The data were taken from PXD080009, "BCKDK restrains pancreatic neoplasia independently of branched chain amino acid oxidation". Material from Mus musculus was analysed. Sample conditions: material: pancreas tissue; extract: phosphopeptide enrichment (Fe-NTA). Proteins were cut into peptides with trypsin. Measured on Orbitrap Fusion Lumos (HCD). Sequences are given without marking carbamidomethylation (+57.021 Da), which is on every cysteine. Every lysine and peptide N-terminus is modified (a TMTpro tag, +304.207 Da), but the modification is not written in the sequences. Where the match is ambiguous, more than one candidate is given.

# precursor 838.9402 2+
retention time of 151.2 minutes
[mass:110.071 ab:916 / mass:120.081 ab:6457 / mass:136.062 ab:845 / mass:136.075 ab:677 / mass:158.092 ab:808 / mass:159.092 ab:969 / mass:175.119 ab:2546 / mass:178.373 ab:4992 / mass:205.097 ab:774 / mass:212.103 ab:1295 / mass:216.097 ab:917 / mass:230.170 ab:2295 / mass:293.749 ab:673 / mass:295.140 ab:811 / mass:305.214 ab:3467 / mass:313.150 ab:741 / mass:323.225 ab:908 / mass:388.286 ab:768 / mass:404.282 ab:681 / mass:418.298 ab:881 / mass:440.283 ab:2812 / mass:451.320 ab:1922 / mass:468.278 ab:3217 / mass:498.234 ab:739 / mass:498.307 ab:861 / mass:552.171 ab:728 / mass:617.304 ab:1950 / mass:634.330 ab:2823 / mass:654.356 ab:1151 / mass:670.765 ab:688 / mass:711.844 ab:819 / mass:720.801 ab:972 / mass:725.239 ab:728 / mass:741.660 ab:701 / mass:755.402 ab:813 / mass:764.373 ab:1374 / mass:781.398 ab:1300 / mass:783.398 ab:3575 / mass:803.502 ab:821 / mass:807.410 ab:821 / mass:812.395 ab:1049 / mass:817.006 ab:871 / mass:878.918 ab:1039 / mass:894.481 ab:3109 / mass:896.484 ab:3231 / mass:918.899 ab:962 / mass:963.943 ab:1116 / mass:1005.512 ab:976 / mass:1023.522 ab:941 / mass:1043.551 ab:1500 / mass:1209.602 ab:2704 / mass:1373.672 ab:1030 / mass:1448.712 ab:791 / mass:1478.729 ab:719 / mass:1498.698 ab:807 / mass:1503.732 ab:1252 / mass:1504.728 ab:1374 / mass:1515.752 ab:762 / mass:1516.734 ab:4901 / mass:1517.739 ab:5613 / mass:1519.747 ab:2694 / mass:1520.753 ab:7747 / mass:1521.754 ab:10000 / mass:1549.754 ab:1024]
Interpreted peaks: 120.081: imm(F), 136.075: imm(Y), 158.092: y1-NH3, 159.092: imm(W), 175.119: y1, 295.140: internal PNT-H2O, 305.214: cleaved tag, 313.150: internal PNT, 440.283: a1, 468.278: b1, 617.304: y5-NH3, 634.330: y5, 654.356: b2, 755.402: a3, 764.373: y6-NH3, 781.398: y6, 783.398: b3, 894.481: y7, 896.484: b4, 1005.512: y8-H2O, 1023.522: y8, 1043.551: b5, 1209.602: y9
Candidate peptides: {"YWEIFPNTFR": "very strong, 99%"}
Modifications: only the fixed ones
Elemental formula: C76[13C]7H114N16[15N]2O19
Calculated monoisotopic mass: 1675.8683 Da
Precursor error: -1.5 ppm
Backbone bonds with an ion: 6 of 9
Source protein: Decorin (Dcn, P28654)
Residues: 331-340
Species: Mus musculus
Precursor neutral mass: 1675.866 Da